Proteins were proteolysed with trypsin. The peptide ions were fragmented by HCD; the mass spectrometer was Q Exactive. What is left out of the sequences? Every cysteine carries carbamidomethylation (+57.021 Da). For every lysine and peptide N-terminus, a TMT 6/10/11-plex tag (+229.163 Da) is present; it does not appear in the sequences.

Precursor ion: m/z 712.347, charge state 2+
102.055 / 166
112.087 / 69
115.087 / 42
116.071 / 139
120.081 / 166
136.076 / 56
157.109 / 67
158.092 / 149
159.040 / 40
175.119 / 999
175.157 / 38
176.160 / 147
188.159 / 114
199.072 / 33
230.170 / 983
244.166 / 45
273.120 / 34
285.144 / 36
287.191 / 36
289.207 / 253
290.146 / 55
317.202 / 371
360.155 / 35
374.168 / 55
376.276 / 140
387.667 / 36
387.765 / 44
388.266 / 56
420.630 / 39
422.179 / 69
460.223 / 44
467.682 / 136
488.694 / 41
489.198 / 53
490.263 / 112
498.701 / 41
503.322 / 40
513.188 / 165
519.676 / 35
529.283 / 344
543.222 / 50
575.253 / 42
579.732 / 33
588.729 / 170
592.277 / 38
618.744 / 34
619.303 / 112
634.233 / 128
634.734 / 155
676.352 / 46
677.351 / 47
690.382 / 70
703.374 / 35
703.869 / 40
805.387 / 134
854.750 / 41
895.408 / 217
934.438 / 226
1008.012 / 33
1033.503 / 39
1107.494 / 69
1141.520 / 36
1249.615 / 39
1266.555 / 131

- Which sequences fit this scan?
  SPDFEEVTDR
How sure: confident, 99%

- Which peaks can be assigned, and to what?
  102.055,imm(E)
112.087,imm(R-NH3)
120.081,imm(F)
157.109,y1-H2O
158.092,y1-NH3
175.119,y1
230.170,whole tag
273.120,y2-NH3
289.207,a1
290.146,y2
317.202,b1
360.155,int(PDF)
374.168,y3-NH3
489.198,int(PDFE)
490.263,y4
529.283,b3
619.303,y5
676.352,b4
805.387,b5
895.408,y7
934.438,b6
1033.503,b7
1107.494,y9

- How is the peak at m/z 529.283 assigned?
  That's b3 at m/z 529.283, in other words the first 3 residues (SPD), charge 1+.

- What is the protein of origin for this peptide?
  Interferon regulatory factor 8 (Irf8, P23611), residues 89 to 98.

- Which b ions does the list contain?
  b1, b3, b4, b5, b6 and b7.

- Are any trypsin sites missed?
  No missed cleavages.